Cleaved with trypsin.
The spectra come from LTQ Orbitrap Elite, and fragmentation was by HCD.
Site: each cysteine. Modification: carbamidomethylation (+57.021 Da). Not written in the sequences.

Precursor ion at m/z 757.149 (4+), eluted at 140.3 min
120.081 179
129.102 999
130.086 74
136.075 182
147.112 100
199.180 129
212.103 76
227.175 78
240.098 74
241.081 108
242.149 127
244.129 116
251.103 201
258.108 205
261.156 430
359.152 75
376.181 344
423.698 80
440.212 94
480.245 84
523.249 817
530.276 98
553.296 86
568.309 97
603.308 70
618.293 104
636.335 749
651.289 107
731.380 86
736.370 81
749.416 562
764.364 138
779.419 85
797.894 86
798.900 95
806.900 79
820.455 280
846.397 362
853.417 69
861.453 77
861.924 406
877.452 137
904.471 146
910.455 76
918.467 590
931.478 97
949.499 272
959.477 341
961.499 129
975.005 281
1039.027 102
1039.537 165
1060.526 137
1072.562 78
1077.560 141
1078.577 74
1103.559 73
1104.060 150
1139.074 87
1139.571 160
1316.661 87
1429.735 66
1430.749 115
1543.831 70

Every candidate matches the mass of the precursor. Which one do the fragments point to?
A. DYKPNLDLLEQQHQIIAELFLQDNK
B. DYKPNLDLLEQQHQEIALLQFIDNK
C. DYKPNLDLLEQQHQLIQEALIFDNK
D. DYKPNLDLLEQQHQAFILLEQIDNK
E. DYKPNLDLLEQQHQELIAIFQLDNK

Select C (DYKPNLDLLEQQHQLIQEALIFDNK). In terms of matched b and y ions, the counts are 15 for A, 13 for B, 23 for C, 12 for D and 13 for E.

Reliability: near certain, 99%
Peak annotations: 147.112 is y1; 261.156 is y2; 376.181 is y3; 523.249 is y4; 636.335 is y5; 749.416 is y6; 820.455 is y7; 949.499 is y8; 1077.560 is y9; 618.293 is b5; 731.380 is b6; 846.397 is b7; 423.698 is b7^2; 959.477 is b8; 480.245 is b8^2; 1072.562 is b9; 797.894 is b13^2; 861.924 is b14^2; 918.467 is b15^2; 975.005 is b16^2; 1039.027 is b17^2; 1103.559 is b18^2; 1139.074 is b19^2; 129.102 is y1-H2O; 130.086 is y1-NH3; 244.129 is y2-NH3; 359.152 is y3-NH3; 931.478 is y8-H2O; 1060.526 is y9-NH3; 530.276 is y9-H2O^2; 904.471 is y15-NH3^2; 853.417 is b14-NH3^2; 251.103 is a2; 199.180 is int. LL-CO; 212.103 is int. PN; 227.175 is int. LL; 240.098 is int. EQ-H2O; 242.149 is int. QL; 258.108 is int. EQ; 440.212 is int. PNLD; 553.296 is int. PNLDL; 120.081 is Imm-F; 136.075 is Imm-Y; 1039.537 is b17^2+i; 1104.060 is b18^2+i; 1139.571 is b19^2+i